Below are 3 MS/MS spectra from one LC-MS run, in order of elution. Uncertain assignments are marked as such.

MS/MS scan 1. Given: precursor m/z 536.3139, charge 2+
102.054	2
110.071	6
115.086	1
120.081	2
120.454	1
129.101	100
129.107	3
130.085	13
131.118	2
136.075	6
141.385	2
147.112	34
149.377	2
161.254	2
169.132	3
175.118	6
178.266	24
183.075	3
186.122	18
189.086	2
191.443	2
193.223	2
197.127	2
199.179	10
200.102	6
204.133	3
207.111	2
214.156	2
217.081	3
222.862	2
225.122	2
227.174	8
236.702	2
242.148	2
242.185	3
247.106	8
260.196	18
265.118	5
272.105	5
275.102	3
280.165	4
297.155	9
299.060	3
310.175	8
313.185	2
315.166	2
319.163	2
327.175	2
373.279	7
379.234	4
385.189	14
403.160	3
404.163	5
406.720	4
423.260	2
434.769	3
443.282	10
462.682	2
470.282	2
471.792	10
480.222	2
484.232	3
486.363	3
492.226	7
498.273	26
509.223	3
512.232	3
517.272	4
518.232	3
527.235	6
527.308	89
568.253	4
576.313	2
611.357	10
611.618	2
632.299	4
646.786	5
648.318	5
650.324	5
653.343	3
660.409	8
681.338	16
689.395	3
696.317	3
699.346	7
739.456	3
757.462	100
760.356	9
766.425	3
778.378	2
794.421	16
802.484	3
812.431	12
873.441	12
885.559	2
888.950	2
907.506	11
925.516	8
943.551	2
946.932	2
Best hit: EGKPC[+71.0371]IIIK [high]
What each peak is: y1 (147.112); y2 (260.196); y3 (373.279); y4 (486.363); y5 (660.409); y6 (757.462); y6²⁺ (379.234); y7 (885.559); y7²⁺ (443.282); y8²⁺ (471.792); b3 (315.166); b6 (699.346); b7 (812.431); b7²⁺ (406.720); b8 (925.516); y1-H2O (129.101); y1-NH3 (130.085); y2-H2O (242.185); y7-NH3²⁺ (434.769); b3-H2O (297.155); b5-H2O (568.253); b6-H2O (681.338); b7-H2O (794.421); b8-H2O (907.506); a1 (102.054); prec-H2O²⁺ (527.308); internal-GK (186.122); internal-II-CO (199.179); internal-II (227.174); internal-PC[+71.0371] (272.105); internal-PC[+71.0371]I (385.189); internal-PC[+71.0371]II (498.273); internal-PC[+71.0371]III (611.357)

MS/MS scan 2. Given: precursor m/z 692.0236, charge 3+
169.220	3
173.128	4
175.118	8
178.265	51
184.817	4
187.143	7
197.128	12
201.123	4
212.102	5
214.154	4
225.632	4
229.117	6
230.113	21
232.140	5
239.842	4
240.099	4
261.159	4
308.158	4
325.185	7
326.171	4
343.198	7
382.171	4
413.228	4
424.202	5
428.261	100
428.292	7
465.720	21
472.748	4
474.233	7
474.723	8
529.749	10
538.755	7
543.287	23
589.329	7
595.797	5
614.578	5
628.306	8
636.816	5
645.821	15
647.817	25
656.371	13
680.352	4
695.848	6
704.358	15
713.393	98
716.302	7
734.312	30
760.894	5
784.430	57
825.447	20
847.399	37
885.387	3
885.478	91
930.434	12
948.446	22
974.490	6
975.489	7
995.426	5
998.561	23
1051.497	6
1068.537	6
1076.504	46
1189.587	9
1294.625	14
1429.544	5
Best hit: K[+14.0157]AC[+57.0215]GDSTLTQITAGLDPVGR [moderate]; else KAC[+57.0215]GD[+14.0157]STLTQITAGLDPVGR [very low]
What each peak is under the best match: y1 (175.118); y2 (232.140); y4 (428.261); y5 (543.287); y6 (656.371); y7 (713.393); y8 (784.430); y9 (885.478); y10 (998.561); b2 (214.154); b7 (734.312); b8 (847.399); b8²⁺ (424.202); b9 (948.446); b9²⁺ (474.723); b10 (1076.504); b10²⁺ (538.755); b11 (1189.587); b12²⁺ (645.821); b2-NH3 (197.128); b7-H2O (716.302); b9-H2O (930.434); b9-H2O²⁺ (465.720); b10-H2O²⁺ (529.749); b12-H2O²⁺ (636.816); internal-LD-CO (201.123); internal-TQ-H2O (212.102); internal-LD (229.117); internal-TQ (230.113); internal-LTQ-H2O (325.185); internal-LDP (326.171); internal-LTQ (343.198)

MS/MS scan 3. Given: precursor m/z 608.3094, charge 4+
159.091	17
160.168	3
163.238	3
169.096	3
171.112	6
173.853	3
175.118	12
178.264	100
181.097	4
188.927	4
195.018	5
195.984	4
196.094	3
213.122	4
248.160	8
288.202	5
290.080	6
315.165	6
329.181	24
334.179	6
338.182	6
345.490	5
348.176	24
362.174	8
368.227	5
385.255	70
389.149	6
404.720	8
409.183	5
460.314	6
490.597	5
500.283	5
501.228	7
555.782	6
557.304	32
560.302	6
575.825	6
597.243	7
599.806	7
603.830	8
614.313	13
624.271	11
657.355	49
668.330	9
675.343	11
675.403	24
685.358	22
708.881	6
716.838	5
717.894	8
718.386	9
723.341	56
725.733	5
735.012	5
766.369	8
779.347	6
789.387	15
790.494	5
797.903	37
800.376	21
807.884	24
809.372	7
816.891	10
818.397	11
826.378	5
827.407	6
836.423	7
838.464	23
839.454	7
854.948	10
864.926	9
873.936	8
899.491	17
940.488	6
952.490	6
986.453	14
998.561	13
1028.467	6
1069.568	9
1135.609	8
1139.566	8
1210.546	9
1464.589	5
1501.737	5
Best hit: DVH[+57.0215]SQVIC[+57.0215]EVAHVTLQGDPLR [low]; else D[+57.0215]VHSQVIC[+57.0215]EVAHVTLQGDPLR [very low]
What each peak is under the best match: y1 (175.118); y2 (288.202); y3 (385.255); y4 (500.283); y5 (557.304); y6 (685.358); y8 (899.491); y9 (998.561); y10 (1135.609); y11²⁺ (603.830); y13²⁺ (717.894); y14²⁺ (797.903); b3 (409.183); b5 (624.271); b6 (723.341); b6²⁺ (362.174); b7 (836.423); b12²⁺ (716.838); b13²⁺ (766.369); b14²⁺ (816.891); y3-NH3 (368.227); y6-NH3 (668.330); y6-H2O²⁺ (334.179); y13-H2O²⁺ (708.881); y14-NH3²⁺ (789.387); b14-H2O²⁺ (807.884); b15-NH3²⁺ (864.926); internal-VA (171.112); internal-C[+57.0215]E (290.080); internal-SQV (315.165); internal-HVT (338.182); internal-C[+57.0215]EV (389.149)

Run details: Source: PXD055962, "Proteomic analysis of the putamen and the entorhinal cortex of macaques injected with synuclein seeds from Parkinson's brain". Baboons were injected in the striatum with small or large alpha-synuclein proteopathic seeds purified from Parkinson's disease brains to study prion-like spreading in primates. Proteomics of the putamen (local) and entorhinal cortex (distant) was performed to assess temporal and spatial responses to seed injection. Experimental condition: organism: Papio (baboon). The enzyme used for digestion was trypsin. Fragment spectra were generated by HCD and measured on Orbitrap Fusion Lumos.